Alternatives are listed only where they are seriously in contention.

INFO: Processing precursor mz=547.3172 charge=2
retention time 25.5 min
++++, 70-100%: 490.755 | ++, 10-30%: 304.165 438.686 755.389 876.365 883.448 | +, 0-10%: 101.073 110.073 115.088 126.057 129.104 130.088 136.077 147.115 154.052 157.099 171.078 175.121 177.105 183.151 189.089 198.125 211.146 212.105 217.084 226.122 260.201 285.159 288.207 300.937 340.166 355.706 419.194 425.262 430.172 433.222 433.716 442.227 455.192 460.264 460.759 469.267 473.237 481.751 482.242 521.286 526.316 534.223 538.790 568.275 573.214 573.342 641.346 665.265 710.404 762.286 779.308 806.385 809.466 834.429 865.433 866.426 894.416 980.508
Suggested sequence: GVQVHGQQIK
Estimated probability: 90%
Other possibilities: n/a
Mods: none
Chemical formula: C47H80N16O14
Calculated monoisotopic mass: 1092.6040 Da
Precursor error: +14.5 ppm
Bonds covered: 6 of 9
Observed mass: 1092.620 Da
Residues whose order the peaks leave open: G1-V2, G6-Q8
Annotated peaks: 101.073 imm. Q; 110.073 imm. H; 129.104 a2; 130.088 y1-17; 147.115 y1; 157.099 b2; 260.201 y2; 285.159 b3; 355.706 y6(2+); 460.759 y8-17(2+); 469.267 y8(2+); 521.286 b5; 573.342 y5; 710.404 y6; 809.466 y7; 834.429 b8
Probably co-isolated: IPQNDTHIR, 2+, precursor 547.30. Ions: 175.121 y1; 211.146 b2; 288.207 y2; 526.316 y4; 568.275 b5; 641.346 y5; 755.389 y6; 806.385 b7; 883.448 y7; 980.508 y8

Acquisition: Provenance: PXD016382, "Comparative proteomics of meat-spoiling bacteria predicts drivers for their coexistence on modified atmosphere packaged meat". The sample: material: bacterial cells; medium: meat simulation medium; time: exponential growth phase. enzyme=trypsin. Note that the data were acquired on Q Exactive HF-X with HCD fragmentation.